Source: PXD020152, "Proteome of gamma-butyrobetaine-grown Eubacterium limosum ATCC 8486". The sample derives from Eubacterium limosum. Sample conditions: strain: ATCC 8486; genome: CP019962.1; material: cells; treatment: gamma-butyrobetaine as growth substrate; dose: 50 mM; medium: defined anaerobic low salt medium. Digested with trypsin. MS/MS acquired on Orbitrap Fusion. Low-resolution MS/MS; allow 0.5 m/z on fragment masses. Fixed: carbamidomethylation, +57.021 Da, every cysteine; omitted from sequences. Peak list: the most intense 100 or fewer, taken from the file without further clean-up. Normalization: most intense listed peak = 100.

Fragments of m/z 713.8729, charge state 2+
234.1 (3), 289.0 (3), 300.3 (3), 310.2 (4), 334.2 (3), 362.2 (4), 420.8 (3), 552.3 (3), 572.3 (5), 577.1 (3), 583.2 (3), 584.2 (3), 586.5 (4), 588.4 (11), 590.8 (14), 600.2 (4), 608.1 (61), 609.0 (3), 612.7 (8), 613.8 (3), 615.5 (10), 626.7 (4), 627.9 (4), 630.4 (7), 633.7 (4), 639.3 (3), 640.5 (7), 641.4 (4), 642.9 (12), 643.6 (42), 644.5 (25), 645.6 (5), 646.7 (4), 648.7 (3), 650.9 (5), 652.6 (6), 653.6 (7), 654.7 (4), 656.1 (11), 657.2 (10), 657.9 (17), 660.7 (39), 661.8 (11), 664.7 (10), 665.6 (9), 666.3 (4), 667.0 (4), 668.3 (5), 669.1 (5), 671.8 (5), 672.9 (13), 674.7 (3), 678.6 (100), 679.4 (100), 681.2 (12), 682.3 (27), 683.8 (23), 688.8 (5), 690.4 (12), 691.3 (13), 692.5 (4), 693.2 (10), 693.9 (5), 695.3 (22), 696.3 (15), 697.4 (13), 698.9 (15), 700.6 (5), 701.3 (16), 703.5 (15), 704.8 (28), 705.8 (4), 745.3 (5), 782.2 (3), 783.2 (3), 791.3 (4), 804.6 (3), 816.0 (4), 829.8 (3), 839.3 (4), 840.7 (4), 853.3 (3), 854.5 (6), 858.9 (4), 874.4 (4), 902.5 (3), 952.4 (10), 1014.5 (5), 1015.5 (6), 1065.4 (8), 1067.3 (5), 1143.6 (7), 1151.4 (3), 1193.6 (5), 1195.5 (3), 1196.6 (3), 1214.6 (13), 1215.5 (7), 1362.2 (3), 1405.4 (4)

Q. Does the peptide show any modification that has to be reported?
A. No, none to report.

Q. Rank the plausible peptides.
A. IVAECHELIQSK, almost certain

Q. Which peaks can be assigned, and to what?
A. 234.1: y2, 362.2: y3, 588.4: y5, 608.1: y10^2, 682.3: a6, 704.8: precursor-H2O^2, 839.3: b7, 854.5: y7, 952.4: b8, 1014.5: y8, 1065.4: b9, 1143.6: y9, 1193.6: b10, 1214.6: y10, 1215.5: y10 isotope